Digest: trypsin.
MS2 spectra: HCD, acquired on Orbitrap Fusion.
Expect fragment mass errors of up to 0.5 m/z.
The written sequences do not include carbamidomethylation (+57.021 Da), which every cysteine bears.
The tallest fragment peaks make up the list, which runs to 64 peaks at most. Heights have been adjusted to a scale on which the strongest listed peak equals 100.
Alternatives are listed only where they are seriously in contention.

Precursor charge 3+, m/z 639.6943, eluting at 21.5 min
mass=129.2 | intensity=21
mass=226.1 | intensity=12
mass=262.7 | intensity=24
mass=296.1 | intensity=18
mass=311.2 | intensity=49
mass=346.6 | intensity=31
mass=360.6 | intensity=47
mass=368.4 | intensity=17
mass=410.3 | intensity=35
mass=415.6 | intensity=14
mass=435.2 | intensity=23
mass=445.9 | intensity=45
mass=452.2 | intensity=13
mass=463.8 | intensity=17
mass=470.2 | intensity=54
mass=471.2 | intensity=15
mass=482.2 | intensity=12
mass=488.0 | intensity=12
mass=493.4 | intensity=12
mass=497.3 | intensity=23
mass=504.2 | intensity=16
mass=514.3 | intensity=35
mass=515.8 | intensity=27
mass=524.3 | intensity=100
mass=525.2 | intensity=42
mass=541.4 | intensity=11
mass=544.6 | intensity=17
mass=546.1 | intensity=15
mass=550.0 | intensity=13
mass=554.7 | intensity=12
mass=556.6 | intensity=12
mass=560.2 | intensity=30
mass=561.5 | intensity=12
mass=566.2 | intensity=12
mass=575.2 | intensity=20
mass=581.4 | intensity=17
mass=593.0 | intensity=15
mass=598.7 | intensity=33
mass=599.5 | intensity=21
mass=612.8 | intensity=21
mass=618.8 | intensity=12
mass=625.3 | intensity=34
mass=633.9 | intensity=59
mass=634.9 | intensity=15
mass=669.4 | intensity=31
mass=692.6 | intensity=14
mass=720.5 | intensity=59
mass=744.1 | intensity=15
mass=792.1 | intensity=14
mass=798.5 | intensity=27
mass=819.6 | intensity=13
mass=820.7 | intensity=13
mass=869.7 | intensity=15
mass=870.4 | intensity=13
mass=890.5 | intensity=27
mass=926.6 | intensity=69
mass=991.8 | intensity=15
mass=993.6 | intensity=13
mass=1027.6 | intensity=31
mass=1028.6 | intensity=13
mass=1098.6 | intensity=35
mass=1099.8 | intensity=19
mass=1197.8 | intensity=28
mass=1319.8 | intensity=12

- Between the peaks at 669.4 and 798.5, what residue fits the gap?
  Taking the difference yields 129.1, in agreement with glutamate (E), residue mass 129.0.

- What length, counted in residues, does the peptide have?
  19 residues in total.

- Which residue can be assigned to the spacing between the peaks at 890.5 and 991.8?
  Difference 101.3, in line with threonine (T) (residue mass 101.0).

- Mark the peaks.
  a1 at 129.2; b5++ at 262.7; b6++ at 311.2; b7++ at 360.6; b8++ at 410.3; b9++ at 445.9; y9++ at 463.8; y4 at 470.2; y4 isotope at 471.2; y10++ at 514.3; b11-H2O++ or b16+++ at 515.8; b5 at 524.3; b5 isotope at 525.2; y11++ at 550.0; b12++ at 560.2; y5-NH3 at 581.4; p-H2O+++ at 633.9; y6 at 669.4; b7 at 720.5; y7 at 798.5; b8 at 819.6; y8 at 869.7; b9 at 890.5; y9 at 926.6; b10 at 991.8; y10 at 1027.6; y10 isotope at 1028.6; y11 at 1098.6; y12 at 1197.8; b14 at 1319.8

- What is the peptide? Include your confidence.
  RAAPQPVVATGAEAKPTPR - secure, 99%

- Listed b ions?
  b5, b6, b7, b8, b9, b10, b12 and b14.

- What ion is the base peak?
  What appears at m/z 524.3 is b5, namely the first 5 residues (RAAPQ), charge 1+.